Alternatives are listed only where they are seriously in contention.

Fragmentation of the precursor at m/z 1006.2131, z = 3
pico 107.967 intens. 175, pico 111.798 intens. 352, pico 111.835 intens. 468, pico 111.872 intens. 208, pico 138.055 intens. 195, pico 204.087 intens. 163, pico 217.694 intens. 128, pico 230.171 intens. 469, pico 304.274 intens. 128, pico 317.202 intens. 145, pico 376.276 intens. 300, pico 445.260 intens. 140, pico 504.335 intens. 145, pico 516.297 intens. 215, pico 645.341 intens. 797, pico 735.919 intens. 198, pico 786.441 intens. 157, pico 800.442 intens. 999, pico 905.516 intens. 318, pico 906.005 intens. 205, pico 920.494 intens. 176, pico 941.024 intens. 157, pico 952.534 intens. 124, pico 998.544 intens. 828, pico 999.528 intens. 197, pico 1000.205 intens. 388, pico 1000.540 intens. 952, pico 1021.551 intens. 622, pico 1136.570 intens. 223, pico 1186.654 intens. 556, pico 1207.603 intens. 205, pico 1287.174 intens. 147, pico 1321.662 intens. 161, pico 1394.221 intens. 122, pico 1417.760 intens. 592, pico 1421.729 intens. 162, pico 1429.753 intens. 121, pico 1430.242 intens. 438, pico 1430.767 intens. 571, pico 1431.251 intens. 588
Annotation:
800.44  b11^2+
1000.54  precursor-NH3^3+
998.54  b15^2+
645.34  b4
1021.55  y7
1417.76  y11
1186.65  y18^2+
230.17  whole tag
1000.21  precursor-H2O^3+
905.52  b13^2+
376.28  y1
1136.57  y8
516.30  b3
1207.60  y9
735.92  b10^2+
999.53  b8
920.49  y6
941.02  b14^2+
504.34  y2
317.20  b1
445.26  b2
952.53  y13^2+
Candidates, best first:
- (+229.16)-SQAEPLSGNK(+229.16)EPLADTSSNQQK(+229.16): very strong, 99%
PTMs: a TMT 6/10/11-plex tag on the N-terminus, a TMT 6/10/11-plex tag on K10 and a TMT 6/10/11-plex tag on K22; Calculated monoisotopic mass: 3015.6081 Da; Mass error: +3.1 ppm; Bonds covered: 14 of 21; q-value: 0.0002; From protein: YLP motif-containing protein 1 (Ylpm1, A0A0G2JYQ3)

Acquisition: Derived from Rattus norvegicus. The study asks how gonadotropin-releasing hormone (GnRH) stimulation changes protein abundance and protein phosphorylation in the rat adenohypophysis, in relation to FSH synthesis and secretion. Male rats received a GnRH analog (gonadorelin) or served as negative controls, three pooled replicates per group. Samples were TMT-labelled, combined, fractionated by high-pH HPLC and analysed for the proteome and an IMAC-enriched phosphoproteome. Sample details: material: adenohypophysis; multiplexed conditions: negative control and GnRH (gonadorelin) treated. The protein sample was treated with trypsin for digestion. The mass spectrometer used was Q Exactive HF, with HCD as the fragmentation method.